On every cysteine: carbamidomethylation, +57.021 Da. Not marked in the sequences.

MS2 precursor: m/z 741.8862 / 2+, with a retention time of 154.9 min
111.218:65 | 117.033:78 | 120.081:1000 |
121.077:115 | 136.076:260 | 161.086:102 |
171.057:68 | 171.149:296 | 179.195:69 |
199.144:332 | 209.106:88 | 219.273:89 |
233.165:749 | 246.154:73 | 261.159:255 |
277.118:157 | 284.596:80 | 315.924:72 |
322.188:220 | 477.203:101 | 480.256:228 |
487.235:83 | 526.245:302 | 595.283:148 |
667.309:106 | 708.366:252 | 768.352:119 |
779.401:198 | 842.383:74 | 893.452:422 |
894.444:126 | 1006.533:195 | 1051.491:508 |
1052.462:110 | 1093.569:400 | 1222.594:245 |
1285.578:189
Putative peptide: LFESLNALDYAAR
How sure: secure, 99%
Elemental formula: C67H103N17O21
Precursor mass error: +4.3 ppm
Share of listed intensity explained: 57%
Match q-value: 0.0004
Source protein: Uncharacterized protein (LOC112282949, A9S1E8)
Taxon: Physcomitrium patens
Neutral mass: 1481.758 Da
Stretches of unproven order: L1-F2, Y10-A11, A12-R13
Peak assignments:
111.218:65 "none" | 117.033:78 "none" | 120.081:1000 "immonium F" |
121.077:115 "none" | 136.076:260 "immonium Y" | 161.086:102 "none" |
171.057:68 "none" | 171.149:296 "none" | 179.195:69 "none" |
199.144:332 "none" | 209.106:88 "none" | 219.273:89 "none" |
233.165:749 "a2" | 246.154:73 "y2" | 261.159:255 "b2" |
277.118:157 "int. FE" | 284.596:80 "none" | 315.924:72 "none" |
322.188:220 "none" | 477.203:101 "none" | 480.256:228 "y4" |
487.235:83 "none" | 526.245:302 "none" | 595.283:148 "y5" |
667.309:106 "none" | 708.366:252 "y6" | 768.352:119 "none" |
779.401:198 "y7" | 842.383:74 "none" | 893.452:422 "y8" |
894.444:126 "none" | 1006.533:195 "y9" | 1051.491:508 "none" |
1052.462:110 "none" | 1093.569:400 "y10" | 1222.594:245 "y11" |
1285.578:189 "none"

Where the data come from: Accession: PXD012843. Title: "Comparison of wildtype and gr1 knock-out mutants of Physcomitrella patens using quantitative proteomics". Sample from Physcomitrium patens. Experimental condition: material: protonema; treatment: low light; mixed genotypes: wild type background (plastid roGFP2 sensor line) and gr1 knockout. Proteins were cut into peptides with trypsin. The instrument was Q Exactive, and the fragmentation method was HCD.